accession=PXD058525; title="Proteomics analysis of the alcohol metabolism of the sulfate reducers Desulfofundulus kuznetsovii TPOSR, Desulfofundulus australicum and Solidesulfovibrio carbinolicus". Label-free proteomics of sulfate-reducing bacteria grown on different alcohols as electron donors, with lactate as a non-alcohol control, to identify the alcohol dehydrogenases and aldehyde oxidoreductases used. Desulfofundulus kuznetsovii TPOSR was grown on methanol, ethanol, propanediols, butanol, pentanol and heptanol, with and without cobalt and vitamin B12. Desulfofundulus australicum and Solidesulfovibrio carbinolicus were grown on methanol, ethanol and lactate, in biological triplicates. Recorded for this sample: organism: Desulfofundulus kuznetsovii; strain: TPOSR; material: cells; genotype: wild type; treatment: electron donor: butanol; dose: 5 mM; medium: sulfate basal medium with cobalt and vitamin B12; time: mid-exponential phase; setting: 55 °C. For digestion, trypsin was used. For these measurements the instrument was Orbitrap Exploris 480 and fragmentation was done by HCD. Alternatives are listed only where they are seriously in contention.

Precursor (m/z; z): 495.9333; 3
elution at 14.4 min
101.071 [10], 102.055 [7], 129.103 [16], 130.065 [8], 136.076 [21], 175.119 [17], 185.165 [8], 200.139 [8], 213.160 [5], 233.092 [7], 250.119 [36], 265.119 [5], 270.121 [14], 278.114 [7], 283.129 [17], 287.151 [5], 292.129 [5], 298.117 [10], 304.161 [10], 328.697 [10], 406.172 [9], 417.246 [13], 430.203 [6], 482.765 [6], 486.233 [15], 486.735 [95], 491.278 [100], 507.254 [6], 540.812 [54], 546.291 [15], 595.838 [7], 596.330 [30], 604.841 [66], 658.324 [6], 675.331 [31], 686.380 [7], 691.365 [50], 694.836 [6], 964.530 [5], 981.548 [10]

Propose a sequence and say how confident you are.
NYQVPVEVRPER (very strong, 99%)

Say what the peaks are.
175.119,y1 +R
304.161,y2 +E
328.697,y5 2+ +VRP
981.548,y8 +PVE
491.278,y8 2+
540.812,y9 2+ +V
604.841,y10 2+ +Q
686.380,y11 2+ +Y
278.114,b2 +NY
406.172,b3 +Q
964.530,y8-NH3
482.765,y8-NH3 2+
595.838,y10-H2O 2+
596.330,y10-NH3 2+
250.119,a2
292.129,internal YQ
101.071,imm. Q
102.055,imm. E
136.076,imm. Y